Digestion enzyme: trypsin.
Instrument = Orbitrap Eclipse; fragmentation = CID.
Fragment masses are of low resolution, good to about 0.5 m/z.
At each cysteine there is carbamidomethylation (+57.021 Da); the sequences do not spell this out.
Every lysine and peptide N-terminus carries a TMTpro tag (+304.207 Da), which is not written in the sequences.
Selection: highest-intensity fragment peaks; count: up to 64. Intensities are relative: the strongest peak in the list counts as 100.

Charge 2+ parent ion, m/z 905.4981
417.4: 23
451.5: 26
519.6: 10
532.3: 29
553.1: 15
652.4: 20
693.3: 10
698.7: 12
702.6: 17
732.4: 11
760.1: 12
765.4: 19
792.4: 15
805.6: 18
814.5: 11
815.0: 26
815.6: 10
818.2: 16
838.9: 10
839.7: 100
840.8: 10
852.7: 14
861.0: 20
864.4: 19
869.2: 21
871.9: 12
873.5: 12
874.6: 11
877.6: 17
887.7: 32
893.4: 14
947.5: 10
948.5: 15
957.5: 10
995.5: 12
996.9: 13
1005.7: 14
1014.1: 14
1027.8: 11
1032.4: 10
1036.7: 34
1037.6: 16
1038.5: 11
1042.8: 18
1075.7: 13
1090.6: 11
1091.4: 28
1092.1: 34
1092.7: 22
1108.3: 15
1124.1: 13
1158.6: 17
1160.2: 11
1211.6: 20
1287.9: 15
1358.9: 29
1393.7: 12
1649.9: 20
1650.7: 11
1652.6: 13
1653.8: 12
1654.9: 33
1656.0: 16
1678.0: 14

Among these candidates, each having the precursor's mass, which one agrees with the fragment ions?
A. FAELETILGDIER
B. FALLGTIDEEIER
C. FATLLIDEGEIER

Candidate A: FAELETILGDIER.

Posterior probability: 0.99
Identified fragments: 532.3 -> y4+ | 1358.9 -> y12+ | 417.4 -> y3+ | 652.4 -> b3+ | 765.4 -> b4+ | 1158.6 -> y10+ | 702.6 -> y6+ | 1287.9 -> y11+ | 995.5 -> b6+ | 1393.7 -> b10+ | 1090.6 -> b7-H2O+